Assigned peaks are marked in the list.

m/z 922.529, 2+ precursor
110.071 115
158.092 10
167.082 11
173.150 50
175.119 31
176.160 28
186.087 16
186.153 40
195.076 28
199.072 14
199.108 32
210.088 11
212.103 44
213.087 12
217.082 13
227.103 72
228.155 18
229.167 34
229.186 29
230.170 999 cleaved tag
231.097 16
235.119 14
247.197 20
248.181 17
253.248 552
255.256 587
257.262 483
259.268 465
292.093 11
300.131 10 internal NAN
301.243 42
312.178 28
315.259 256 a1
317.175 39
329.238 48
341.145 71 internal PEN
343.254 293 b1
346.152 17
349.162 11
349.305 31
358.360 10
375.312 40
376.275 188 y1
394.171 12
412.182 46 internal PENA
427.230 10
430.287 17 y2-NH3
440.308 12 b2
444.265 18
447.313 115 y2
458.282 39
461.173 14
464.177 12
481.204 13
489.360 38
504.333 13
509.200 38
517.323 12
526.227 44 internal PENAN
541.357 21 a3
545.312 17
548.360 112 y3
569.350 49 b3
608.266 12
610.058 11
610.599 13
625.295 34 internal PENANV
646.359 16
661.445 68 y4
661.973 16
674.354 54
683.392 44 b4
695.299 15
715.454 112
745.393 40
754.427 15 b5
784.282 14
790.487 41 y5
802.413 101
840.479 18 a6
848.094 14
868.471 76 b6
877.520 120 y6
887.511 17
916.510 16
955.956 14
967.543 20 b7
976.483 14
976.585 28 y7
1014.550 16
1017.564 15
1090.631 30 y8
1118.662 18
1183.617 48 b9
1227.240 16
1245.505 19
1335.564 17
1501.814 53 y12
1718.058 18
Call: (tmt)-LPENANVSEITAK(tmt)
P(correct): 0.99
Mods: a TMT 6/10/11-plex tag on the N-terminus and a TMT 6/10/11-plex tag on K13
Formula: C75[13C]8H140N18[15N]2O26
Calculated mass: 1843.0457 Da
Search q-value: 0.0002
Organism: Pisum sativum
Measured neutral mass: 1843.043 Da

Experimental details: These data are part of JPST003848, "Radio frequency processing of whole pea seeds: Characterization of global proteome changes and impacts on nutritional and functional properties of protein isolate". Organism(s): Lathyrus oleraceus subsp. oleraceus. Sample conditions: material: seed protein isolate. Peptides were generated by digestion with trypsin. The data come from Q Exactive.